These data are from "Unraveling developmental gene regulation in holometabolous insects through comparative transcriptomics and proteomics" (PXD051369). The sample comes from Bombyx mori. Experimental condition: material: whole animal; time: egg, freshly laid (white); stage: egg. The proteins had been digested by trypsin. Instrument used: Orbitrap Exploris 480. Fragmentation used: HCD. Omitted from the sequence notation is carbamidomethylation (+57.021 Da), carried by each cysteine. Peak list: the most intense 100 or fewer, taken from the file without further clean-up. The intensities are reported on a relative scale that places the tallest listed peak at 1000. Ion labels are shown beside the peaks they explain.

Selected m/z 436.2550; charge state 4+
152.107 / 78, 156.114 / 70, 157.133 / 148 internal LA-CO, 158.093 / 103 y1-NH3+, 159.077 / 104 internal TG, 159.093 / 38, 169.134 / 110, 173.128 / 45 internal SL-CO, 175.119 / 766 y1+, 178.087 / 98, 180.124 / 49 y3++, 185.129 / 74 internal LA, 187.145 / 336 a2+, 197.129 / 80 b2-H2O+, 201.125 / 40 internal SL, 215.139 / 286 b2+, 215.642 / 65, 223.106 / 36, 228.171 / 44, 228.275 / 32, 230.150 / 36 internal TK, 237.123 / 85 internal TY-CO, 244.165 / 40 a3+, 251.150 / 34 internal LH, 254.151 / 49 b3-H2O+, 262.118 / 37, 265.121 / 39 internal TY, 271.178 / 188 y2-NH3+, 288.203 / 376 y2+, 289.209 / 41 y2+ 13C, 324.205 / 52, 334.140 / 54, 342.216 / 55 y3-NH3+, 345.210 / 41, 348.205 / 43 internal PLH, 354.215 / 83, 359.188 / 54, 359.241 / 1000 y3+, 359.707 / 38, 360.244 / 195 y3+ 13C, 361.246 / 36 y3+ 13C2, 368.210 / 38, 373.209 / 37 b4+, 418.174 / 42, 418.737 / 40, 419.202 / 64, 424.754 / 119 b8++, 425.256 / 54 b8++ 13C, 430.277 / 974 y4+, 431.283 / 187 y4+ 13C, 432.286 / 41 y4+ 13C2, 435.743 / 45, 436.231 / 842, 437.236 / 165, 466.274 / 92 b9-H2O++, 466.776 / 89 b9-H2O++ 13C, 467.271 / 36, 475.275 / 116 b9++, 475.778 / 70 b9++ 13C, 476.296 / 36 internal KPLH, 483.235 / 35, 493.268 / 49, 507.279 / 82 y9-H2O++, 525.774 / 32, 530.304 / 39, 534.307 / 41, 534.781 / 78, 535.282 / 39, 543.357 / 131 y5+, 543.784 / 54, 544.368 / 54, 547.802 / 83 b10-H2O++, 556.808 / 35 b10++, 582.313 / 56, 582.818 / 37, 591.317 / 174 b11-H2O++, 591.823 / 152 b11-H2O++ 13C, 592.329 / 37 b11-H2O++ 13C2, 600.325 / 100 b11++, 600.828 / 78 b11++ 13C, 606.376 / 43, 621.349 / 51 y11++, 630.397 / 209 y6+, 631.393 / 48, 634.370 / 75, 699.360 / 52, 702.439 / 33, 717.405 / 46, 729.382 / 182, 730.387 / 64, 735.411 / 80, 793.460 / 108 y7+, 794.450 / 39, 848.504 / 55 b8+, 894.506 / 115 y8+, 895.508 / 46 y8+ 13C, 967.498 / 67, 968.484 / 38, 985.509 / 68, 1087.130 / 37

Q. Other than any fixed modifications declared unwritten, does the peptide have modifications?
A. No reportable modification.

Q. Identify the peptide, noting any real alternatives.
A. LTGTKPLHTYSLAALR (98%)